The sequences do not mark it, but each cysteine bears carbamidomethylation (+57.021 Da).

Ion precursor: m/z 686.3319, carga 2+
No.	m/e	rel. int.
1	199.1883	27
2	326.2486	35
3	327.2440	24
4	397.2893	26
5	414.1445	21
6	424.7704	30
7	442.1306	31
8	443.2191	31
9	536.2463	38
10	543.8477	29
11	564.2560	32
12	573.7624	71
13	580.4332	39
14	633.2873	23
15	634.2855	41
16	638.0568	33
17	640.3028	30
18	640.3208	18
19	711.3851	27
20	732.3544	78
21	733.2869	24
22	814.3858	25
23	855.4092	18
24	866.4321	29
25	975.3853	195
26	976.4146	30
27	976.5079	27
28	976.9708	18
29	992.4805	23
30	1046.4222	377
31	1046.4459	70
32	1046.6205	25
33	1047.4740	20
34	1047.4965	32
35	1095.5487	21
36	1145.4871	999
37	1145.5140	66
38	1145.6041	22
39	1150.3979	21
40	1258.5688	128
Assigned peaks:
1145.4871	y9
1046.4222	y8
975.3853	y7
1258.5688	y10
732.3544	y6
326.2486	b3
640.3028	b5
633.2873	y5
414.1445	int VAY(ph)
Candidates, best first: {"LIVAY(ph)VDDLDR": "99%"}
PTMs: phosphorylation on Y5 | Precursor error: +0.7 ppm | Share of listed intensity explained: 66% | Source protein: Transcription elongation regulator 1 (TCERG1, O14776) | Measured neutral mass: 1370.649 Da | Stretches of unproven order: D7-R11

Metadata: The sample was prepared from Homo sapiens. The sample: strain: HEK293T; material: cell lysate; extract: TiO2 phosphopeptide enrichment. The digesting enzyme was trypsin.